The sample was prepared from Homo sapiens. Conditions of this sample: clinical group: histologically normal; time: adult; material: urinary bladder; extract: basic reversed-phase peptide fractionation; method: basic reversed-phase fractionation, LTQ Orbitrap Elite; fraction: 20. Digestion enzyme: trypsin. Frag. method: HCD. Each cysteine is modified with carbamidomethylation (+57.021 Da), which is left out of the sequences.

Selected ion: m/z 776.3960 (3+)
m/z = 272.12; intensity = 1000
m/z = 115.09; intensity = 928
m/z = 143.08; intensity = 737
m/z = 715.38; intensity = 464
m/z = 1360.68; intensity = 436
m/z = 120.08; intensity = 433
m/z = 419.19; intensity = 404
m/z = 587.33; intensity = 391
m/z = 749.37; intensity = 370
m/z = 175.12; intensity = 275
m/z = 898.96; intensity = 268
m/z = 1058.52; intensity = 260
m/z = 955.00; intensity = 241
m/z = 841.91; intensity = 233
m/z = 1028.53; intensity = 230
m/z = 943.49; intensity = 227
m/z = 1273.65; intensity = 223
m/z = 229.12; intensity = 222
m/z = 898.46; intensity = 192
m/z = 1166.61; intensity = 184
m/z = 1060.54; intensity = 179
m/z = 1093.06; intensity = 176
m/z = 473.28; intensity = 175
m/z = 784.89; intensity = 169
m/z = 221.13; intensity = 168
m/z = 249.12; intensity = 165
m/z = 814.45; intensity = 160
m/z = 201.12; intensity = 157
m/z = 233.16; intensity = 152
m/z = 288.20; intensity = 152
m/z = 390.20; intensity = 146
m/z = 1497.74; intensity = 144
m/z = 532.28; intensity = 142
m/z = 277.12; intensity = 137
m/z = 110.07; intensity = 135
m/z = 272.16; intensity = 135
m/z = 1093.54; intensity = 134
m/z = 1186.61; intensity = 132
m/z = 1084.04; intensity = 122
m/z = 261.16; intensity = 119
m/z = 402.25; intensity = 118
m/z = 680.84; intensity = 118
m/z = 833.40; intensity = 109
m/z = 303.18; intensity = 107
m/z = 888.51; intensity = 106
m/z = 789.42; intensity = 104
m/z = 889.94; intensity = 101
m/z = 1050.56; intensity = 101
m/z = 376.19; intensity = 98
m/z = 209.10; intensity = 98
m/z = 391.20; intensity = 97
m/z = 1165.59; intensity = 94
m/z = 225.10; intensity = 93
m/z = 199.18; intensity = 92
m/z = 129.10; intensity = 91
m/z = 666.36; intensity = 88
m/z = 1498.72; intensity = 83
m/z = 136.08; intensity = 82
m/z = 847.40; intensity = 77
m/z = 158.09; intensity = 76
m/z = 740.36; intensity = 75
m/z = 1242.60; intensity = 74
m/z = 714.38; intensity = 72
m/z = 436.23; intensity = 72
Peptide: (carb)-VEFLLNAHSSKDEVQNAVQR (very strong, 99%)
Molecular formula: C99H159N31O34
Intensity explained: 83%
Bonds covered: 18 of 19
Protein: Collagen alpha-3(VI) chain (COL6A3, P12111)
Location: 1282-1301
Order taken from the database: S10-K11
Peaks accounted for:
272.12	b2
115.09	a1
143.08	b1
715.38	y6
1360.68	y12
120.08	imm. F
419.19	b3
587.33	y5
749.37	y13 2+
175.12	y1
898.96	y16 2+ M+1
1058.52	y9
955.00	y17 2+
841.91	y15 2+
1028.53	y18 2+
943.49	y8
1273.65	y11
229.12	internal-EV
898.46	y16 2+
1093.06	y19 2+
473.28	y4
784.89	y14 2+
249.12	internal-EF-CO
814.45	y7
201.12	internal-EV-CO
233.16	internal-FL-CO
390.20	internal-EFL
1497.74	y13
532.28	b4
277.12	internal-EF
110.07	imm. H
1084.04	y19-H2O 2+
261.16	internal-FL
402.25	y3
680.84	y12 2+
833.40	y15-NH3 2+
303.18	y2
889.94	y16-NH3 2+
209.10	internal-AH
391.20	a3
225.10	internal-HS
158.09	y1-NH3
740.36	y13-H2O 2+
436.23	internal-LNAH